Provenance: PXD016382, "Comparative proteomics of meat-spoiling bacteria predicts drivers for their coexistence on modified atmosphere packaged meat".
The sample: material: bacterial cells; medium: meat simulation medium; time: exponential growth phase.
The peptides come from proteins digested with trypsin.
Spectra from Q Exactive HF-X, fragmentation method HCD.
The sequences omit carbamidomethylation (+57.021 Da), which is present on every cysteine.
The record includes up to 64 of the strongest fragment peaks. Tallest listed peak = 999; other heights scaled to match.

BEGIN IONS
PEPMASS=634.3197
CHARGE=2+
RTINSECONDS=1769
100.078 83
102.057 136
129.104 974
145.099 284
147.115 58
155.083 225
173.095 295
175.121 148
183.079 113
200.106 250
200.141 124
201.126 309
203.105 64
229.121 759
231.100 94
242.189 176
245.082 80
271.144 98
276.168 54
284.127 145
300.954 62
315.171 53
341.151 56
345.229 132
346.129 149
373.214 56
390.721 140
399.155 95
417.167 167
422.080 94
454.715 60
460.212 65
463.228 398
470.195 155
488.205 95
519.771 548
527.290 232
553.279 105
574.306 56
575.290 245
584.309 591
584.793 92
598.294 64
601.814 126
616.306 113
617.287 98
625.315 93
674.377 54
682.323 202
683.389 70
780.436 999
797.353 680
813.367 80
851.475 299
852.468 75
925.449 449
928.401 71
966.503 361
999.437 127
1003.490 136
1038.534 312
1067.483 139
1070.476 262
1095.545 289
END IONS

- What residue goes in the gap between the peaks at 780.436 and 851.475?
  The spacing comes out at 71.039. That corresponds to alanine (A), residue mass 71.037.

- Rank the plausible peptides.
  ATEDAPVGPGPKE
Estimated probability: 99%

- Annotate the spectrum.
  - imm. E, 102.057
- a2, 145.099
- b2-H2O, 155.083
- b2, 173.095
- b3-H2O, 284.127
- internal TED, 346.129
- y3, 373.214
- y8++, 390.721
- b4-H2O, 399.155
- b4, 417.167
- a5, 460.212
- b5-H2O, 470.195
- b5, 488.205
- y5, 527.290
- y6, 584.309
- p-H2O++, 625.315
- y8, 780.436
- y9, 851.475
- y10, 966.503
- y11, 1095.545

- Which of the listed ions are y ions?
  y3, y5, y6, y8, y9, y10 and y11.

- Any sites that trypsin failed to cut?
  1 missed: after K12.

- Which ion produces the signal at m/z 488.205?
  mz=488.205; ion=b5; description=the first 5 residues (ATEDA), charge 1+

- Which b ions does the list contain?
  b2, b4 and b5.